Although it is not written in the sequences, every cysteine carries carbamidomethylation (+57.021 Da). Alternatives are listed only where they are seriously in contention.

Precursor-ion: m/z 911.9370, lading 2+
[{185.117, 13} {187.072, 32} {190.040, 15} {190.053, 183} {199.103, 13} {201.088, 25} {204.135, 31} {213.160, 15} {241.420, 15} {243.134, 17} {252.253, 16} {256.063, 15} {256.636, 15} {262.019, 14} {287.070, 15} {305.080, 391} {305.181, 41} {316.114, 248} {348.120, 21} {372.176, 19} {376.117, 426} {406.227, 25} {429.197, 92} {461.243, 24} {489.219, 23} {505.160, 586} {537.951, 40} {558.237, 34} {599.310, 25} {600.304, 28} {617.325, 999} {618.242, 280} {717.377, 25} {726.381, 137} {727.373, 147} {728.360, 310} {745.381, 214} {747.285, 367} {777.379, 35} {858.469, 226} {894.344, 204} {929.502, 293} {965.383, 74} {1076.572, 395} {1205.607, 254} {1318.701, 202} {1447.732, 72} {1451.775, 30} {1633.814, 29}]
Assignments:
int DA: 187.072
b1: 190.053
int AE: 201.088
y2: 204.135
int EL: 243.134
b2-18: 287.070
b2: 305.080
y3: 305.181
int DAE: 316.114
a3: 348.120
int ELE: 372.176
b3: 376.117
y4: 406.227
int DAEL: 429.197
b4: 505.160
y6-18: 599.310
y6-17: 600.304
y6: 617.325
b5: 618.242
y7-18: 727.373
y7-17: 728.360
y7: 745.381
b6: 747.285
y8: 858.469
b7: 894.344
y9: 929.502
b8: 965.383
y10: 1076.572
y11: 1205.607
y12: 1318.701
y13: 1447.732
y15: 1633.814
Proposed peptide: (ac)-M(ox)DAELEFAIQPNTTGK (prob. 99%)
Calculated mass: 1821.8455 Da | Bond coverage: 13 of 15

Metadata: The sample was sourced from Homo sapiens. The sample: material: exosomes (extracellular vesicles) from AML blasts; clinical group: acute myeloid leukemia; method: LC-MS/MS, Q Exactive. Acquired with HCD fragmentation.